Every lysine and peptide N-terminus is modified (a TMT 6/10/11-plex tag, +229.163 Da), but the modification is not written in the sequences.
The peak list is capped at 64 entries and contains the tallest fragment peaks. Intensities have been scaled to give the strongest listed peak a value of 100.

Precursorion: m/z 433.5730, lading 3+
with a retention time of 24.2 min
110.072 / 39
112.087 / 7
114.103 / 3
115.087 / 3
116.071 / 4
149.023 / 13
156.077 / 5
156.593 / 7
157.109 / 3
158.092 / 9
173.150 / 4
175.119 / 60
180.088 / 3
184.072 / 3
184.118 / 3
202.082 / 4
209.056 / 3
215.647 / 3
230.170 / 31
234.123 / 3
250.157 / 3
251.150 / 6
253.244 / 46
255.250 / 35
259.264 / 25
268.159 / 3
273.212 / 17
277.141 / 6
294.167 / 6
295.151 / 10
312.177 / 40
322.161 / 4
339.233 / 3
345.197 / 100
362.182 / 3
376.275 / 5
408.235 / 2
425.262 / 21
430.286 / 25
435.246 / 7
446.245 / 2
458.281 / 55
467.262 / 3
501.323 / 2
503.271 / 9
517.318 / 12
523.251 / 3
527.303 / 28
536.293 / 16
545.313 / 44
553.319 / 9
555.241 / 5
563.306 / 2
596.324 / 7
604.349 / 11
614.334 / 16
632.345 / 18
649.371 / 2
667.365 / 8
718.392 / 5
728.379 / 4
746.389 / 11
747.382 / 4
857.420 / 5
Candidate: DLSSNQLHR (confidence 99%)
Modified residues: only the fixed ones
Elemental formula: C51[13C]4H92N17[15N]O18
Precursor error: +2.3 ppm
Intensity explained: 72%
Backbone bonds with an ion: 8 of 8
From protein: Importin subunit beta-1 (KIW84_070679, A0A9D4ZUS0)
Precursor neutral mass: 1297.697 Da
Order taken from the database: none
Peak identities: 175.119 (y1) | 312.177 (y2) | 156.593 (y2^2+) | 425.262 (y3) | 553.319 (y4) | 667.365 (y5) | 345.197 (b1) | 458.281 (b2) | 545.313 (b3) | 632.345 (b4) | 746.389 (b5) | 157.109 (y1-H2O) | 158.092 (y1-NH3) | 294.167 (y2-H2O) | 295.151 (y2-NH3) | 408.235 (y3-NH3) | 536.293 (y4-NH3) | 527.303 (b3-H2O) | 614.334 (b4-H2O) | 728.379 (b5-H2O) | 857.420 (b6-NH3) | 430.286 (a2) | 517.318 (a3) | 604.349 (a4) | 718.392 (a5) | 184.072 (int SN-H2O) | 202.082 (int SN) | 251.150 (int LH) | 110.072 (immonium H) | 112.087 (immonium R-NH3) | 230.170 (cleaved tag)

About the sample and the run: The sample derives from Lathyrus oleraceus subsp. oleraceus. Sample details: material: seed protein isolate. Peptides were produced with trypsin as the protease. Instrument: Q Exactive.